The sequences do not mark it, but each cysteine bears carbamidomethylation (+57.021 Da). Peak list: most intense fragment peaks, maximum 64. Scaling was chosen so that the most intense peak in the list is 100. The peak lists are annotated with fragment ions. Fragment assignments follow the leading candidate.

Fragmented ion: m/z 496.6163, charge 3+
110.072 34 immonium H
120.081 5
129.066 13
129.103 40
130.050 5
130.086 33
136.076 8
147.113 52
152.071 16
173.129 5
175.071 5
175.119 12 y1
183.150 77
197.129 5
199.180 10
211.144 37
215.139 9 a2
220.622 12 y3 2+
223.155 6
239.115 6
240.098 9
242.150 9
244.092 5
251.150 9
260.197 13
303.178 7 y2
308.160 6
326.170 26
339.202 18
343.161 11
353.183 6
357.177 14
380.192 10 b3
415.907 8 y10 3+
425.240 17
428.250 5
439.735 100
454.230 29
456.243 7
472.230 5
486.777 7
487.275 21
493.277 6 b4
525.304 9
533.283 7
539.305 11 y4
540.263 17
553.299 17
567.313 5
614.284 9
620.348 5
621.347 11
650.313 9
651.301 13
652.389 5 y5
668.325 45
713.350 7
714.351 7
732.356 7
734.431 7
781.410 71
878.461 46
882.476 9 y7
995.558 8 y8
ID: LEHLITELVHQR (probable)
Elemental formula: C66H110N20O19
Mass error: +1.0 ppm
Matched intensity: 12%
Bond coverage: 9 of 11
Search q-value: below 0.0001
Protein's organism: Mus musculus

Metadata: In terms of species, the sample is from Mus musculus. Conditions of this sample: genotype: wild type. Protease for the digest: trypsin. Fragmentation: HCD.